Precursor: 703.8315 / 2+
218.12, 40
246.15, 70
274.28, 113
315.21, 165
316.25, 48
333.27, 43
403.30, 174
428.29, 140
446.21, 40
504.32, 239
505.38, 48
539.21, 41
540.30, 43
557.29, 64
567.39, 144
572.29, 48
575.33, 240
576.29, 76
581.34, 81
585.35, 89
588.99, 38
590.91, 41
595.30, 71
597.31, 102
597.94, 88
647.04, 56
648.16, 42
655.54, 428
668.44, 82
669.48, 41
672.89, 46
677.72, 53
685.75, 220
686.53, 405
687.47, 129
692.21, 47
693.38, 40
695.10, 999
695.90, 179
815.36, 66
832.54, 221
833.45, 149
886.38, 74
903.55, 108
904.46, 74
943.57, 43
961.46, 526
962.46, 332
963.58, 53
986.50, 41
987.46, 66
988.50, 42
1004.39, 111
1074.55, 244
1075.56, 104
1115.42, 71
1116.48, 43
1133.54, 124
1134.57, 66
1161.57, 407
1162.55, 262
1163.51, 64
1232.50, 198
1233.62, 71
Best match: NMSIEEQATEVR
Match probability: 99%
Modified residues: none; Formula: C56H95N17O23S; Calculated mass: 1405.6507 Da; Precursor error: -1.6 ppm; Share of listed intensity explained: 68%; Backbone bonds with an ion: 9 of 11
Identified fragments:
695.10  parent-H2O^2
961.46  y8
1161.57  y10
962.46  y8 iso1
1162.55  y10 iso1
1074.55  y9
575.33  b5 or y5
504.32  y4
832.54  y7
1232.50  b11
403.30  y3
315.21  b3-H2O
833.45  y7 iso1
428.29  b4-H2O
1133.54  b10
274.28  y2
1004.39  b9
903.55  b8
1075.56  y9 iso1
581.34  y10^2
886.38  b8-NH3
904.46  b8 iso1
1115.42  b10-H2O
1233.62  b11 iso1
246.15  b2
987.46  b9-NH3
1134.57  b10 iso1
557.29  b5-H2O
647.04  y11^2
505.38  y4 iso1
333.27  b3
943.57  y8-H2O
988.50  b9-NH3 iso1
986.50  b9-H2O
446.21  b4
218.12  a2

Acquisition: Species in the dataset: Bathymodiolus thermophilus and Bathymodiolus azoricus. Sample details: material: gill tissue. Enzyme: trypsin. Expect fragment mass errors of up to 0.5 m/z.